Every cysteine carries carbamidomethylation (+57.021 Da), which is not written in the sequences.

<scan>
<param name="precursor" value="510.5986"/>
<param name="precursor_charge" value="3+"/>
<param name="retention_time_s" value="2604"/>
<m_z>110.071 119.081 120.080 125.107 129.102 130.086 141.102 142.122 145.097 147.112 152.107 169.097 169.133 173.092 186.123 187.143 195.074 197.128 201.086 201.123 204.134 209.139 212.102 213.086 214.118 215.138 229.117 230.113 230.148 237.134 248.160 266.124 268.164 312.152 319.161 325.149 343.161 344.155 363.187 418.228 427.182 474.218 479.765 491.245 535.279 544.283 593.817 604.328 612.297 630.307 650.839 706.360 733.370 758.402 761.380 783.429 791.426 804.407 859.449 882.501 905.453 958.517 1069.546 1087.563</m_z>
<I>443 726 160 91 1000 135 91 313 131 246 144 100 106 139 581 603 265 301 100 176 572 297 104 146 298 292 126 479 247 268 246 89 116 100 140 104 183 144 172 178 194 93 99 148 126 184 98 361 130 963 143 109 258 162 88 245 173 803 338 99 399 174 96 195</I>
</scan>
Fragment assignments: 129.102 -> y1-H2O | 130.086 -> y1-NH3 | 147.112 -> y1 | 186.123 -> y2-H2O | 204.134 -> y2 | 212.102 -> b2-H2O | 213.086 -> b2-NH3 | 230.113 -> b2 | 312.152 -> internal PDV | 319.161 -> y3 | 325.149 -> internal NVE-H2O | 343.161 -> internal NVE | 344.155 -> b3 | 418.228 -> y4 | 427.182 -> internal PDVD | 479.765 -> y9²⁺ | 535.279 -> y10-H2O²⁺ | 544.283 -> y10²⁺ | 593.817 -> y11²⁺ | 612.297 -> y6-H2O | 630.307 -> y6 | 650.839 -> y12²⁺ | 706.360 -> y13-NH3²⁺ | 758.402 -> y7 | 859.449 -> y8 | 958.517 -> y9 | 1069.546 -> y10-H2O | 1087.563 -> y10
Ranked matches:
  TQNVEVTKPDVDGK (prob. 0.99)
Mass error: +0.4 ppm; Matched intensity: 45%; Observed mass: 1528.774 Da; Residues whose order the peaks leave open: T1-Q2, P9-D10

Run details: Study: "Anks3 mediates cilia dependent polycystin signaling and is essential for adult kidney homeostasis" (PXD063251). Material from Mus musculus was analysed. The sample: strain: Pkd1 flox/flox; Pax8rtTA; TetOCre; material: primary kidney cell culture; extract: anti-Anks3 immunoprecipitate, 75 kDa gel band. The protease here was trypsin. Note that the instrument was Q Exactive Plus.